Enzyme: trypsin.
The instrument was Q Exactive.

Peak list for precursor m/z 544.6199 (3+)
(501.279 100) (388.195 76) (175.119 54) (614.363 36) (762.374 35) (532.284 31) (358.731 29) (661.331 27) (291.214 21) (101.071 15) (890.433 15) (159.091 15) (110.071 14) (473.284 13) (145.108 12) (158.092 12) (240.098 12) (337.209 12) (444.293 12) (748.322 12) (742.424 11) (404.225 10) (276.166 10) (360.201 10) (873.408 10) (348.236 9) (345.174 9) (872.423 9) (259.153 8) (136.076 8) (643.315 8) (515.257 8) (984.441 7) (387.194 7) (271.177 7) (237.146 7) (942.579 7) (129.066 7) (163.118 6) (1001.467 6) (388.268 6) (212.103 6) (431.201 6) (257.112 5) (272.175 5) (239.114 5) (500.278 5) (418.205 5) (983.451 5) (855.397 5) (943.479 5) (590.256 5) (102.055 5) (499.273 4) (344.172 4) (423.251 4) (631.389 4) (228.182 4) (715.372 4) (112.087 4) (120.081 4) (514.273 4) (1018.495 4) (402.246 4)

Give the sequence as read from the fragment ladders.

The precursor has m/z 544.6199 and charge 3+, which gives a neutral mass of 1630.838 Da.

The y series is read from the C-terminus and starts from water plus a proton (19.018):
y1 175.119: +156.101 = R
y2 276.166: +101.047 = T
y3 404.225: +128.059 = Q
y4 532.284: +128.059 = Q
y5 661.331: +129.047 = E
y6 762.374: +101.043 = T
y7 890.433: +128.059 = Q
y8 1018.495: +128.062 = Q
What remains between the final y ion and the whole peptide (MH+)? 613.35 = a gap of unknown composition

b ions, from the N-terminus, starting at a proton (1.007):
b1 259.153: +258.146 = N with the terminal +144.10
b2 388.195: +129.042 = E
b3 501.279: +113.084 = L/I
b4 614.363: +113.084 = L/I
b5 742.424: +128.061 = Q

Match: (itraq4)-NEIIQQTEQQTR, calculated mass 1630.840 Da. The masses do not tell L from I, so that choice is not read from the ladders.

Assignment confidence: firm
Fragment matches:
501.279 b3
388.195 b2
175.119 y1
614.363 b4
762.374 y6
532.284 y4
661.331 y5
101.071 imm(Q)
890.433 y7
473.284 a3
145.108 intact tag
158.092 y1-NH3
742.424 b5
404.225 y3
276.166 y2
360.201 a2
873.408 y7-NH3
872.423 y7-H2O
259.153 b1
643.315 y5-H2O
515.257 y4-NH3
1001.467 y8-NH3
102.055 imm(E)
112.087 imm(R-NH3)
514.273 y4-H2O
1018.495 y8